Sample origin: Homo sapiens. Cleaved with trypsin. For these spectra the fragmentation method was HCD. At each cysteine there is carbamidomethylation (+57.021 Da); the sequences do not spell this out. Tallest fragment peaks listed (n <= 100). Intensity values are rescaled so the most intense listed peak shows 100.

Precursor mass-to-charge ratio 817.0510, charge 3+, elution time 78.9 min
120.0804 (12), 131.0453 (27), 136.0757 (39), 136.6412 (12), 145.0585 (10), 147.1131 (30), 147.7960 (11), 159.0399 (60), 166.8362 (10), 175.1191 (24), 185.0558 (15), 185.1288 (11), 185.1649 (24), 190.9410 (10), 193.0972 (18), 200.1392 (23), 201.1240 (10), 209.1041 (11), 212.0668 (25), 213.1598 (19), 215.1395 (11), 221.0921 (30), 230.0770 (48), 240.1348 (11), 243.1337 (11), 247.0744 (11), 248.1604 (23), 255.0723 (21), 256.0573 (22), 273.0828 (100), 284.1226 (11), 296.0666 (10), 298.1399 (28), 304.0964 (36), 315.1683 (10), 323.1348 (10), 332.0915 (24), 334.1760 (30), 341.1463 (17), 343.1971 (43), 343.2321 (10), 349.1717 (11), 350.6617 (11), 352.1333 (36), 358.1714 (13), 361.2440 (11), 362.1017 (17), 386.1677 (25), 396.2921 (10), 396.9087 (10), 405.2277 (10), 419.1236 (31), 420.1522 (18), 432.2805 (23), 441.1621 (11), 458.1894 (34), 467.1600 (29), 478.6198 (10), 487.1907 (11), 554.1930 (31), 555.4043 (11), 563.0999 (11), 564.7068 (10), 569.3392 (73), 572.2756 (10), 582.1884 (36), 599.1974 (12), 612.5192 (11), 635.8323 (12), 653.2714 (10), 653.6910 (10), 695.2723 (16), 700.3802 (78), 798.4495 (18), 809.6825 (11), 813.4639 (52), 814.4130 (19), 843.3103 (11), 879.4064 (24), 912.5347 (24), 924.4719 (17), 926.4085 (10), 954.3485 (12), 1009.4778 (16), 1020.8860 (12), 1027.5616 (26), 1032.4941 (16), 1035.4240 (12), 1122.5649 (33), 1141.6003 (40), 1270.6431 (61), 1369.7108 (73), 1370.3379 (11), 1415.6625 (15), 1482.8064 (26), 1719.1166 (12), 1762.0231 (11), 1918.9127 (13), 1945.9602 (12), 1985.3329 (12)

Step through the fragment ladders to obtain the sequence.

Charge 3+ and m/z 817.0510 put the neutral mass of the precursor at 2448.131 Da.

With water plus a proton (19.018) as the starting point, the y ladder from the C-terminus reads:
y1 147.1131: +128.0953 = K
y2 248.1604: +101.0473 = T
y3 361.2440: +113.0836 = L/I
y4 432.2805: +71.0365 = A
y5 569.3392: +137.0587 = H
y6 700.3802: +131.0410 = M
y7 813.4639: +113.0837 = L/I
y8 912.5347: +99.0708 = V
y9 1027.5616: +115.0269 = D
y10 1141.6003: +114.0387 = N
y11 1270.6431: +129.0428 = E
y12 1369.7108: +99.0677 = V
y13 1482.8064: +113.0956 = L/I
Step from the final y ion to the whole peptide (MH+): 966.33 = a stretch of undetermined residues

With a proton (1.007) as the starting point, the b ladder from the N-terminus reads:
b1 159.0399: +158.0326 = D with the terminal +43.01
b2 273.0828: +114.0429 = N
b3 386.1677: +113.0849 = L/I

The complement of y 1482.8064 lies 581.17 from b 386.1677: a stretch of undetermined residues

These singly charged ions give only part of the sequence: [Carbamyl]-DNL[581.17]LVENDVLMHALTK. L is written for L/I.

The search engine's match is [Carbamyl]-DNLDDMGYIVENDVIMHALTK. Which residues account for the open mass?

581.17 = DDMGY (calculated 581.179)
Whole peptide: calculated 2448.130 Da, measured 2448.131.

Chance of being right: 0.99
Peak assignments:
a1	131.05
imm Y	136.08
y1	147.11
b1	159.04
int(AL)	185.13
int(IV-CO)	185.16
int(GY-CO)	193.10
int(HA)	209.10
int(IV)	213.16
int(LT)	215.14
int(GY)	221.09
int(ND)	230.08
int(DM)	247.07
y2	248.16
b2-H2O	255.07
b2-NH3	256.06
b2	273.08
int(DMG)	304.10
int(GYI)	334.18
y3-H2O	343.23
int(MGY)	352.13
a3	358.17
y3	361.24
int(DDM)	362.10
b3	386.17
int(DDMG)	419.12
y4	432.28
int(NLDD)	458.19
int(DMGY)	467.16
y5	569.34
b5-NH3	599.20
y11²⁺	635.83
y6	700.38
y7	813.46
y8	912.53
y9	1027.56
y18²⁺	1032.49
y10	1141.60
y11	1270.64
y12	1369.71
y13	1482.81